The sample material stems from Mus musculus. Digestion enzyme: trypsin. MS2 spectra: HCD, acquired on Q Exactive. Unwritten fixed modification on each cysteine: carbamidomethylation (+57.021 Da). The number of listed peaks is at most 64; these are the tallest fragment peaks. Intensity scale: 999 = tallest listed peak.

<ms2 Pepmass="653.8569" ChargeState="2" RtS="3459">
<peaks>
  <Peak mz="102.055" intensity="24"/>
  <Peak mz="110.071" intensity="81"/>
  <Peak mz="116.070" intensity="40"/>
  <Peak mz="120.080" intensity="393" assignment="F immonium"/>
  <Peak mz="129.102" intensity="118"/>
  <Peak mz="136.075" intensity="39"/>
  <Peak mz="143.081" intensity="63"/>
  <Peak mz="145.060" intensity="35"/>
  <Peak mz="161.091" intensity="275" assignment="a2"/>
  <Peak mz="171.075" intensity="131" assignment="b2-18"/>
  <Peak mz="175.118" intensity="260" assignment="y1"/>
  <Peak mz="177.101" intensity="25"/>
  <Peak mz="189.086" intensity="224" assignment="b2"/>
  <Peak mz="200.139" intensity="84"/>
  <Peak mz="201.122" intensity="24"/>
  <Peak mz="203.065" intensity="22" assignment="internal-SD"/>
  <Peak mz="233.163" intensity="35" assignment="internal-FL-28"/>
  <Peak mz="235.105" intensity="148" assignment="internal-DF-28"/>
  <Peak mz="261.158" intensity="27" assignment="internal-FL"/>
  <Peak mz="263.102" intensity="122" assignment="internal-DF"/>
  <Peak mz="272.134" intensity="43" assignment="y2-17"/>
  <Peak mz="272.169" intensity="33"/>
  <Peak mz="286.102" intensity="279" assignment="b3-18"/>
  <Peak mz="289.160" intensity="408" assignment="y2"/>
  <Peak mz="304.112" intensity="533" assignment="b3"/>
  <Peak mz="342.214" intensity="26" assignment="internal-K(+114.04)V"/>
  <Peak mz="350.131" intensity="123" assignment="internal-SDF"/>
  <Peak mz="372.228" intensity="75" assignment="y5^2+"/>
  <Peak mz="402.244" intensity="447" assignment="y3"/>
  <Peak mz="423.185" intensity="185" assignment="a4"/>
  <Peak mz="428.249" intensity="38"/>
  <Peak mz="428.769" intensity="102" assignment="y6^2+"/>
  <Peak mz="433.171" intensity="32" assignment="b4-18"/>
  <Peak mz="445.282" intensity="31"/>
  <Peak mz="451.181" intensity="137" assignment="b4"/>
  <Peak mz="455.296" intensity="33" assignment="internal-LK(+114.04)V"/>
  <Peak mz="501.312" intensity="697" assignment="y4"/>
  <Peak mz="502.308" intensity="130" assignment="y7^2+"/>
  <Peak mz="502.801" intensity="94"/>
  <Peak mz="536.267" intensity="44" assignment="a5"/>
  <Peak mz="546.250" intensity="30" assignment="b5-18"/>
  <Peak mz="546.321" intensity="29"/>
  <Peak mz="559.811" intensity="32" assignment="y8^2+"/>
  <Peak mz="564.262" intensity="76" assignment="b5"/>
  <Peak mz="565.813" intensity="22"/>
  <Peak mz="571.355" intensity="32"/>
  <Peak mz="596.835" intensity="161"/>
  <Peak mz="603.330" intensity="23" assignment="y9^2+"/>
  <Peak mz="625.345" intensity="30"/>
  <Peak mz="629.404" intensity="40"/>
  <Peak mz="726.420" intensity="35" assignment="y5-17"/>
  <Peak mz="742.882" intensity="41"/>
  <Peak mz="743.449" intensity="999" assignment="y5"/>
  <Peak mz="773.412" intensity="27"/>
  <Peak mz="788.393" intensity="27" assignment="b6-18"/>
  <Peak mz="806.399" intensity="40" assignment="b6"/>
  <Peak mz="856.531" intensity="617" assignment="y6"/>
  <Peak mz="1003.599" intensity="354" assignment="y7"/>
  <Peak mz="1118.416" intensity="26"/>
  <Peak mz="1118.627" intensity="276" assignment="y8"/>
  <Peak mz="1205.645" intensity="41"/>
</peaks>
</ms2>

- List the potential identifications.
  TSDFLK(+114.04)VLNR - 99%

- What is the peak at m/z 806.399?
  The ion b6 accounts for m/z 806.399: the first 6 residues (TSDFLK), charge 1+.

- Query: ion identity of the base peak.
  Identity of m/z 743.449: y5 - the last 5 residues (KVLNR), charge 1+.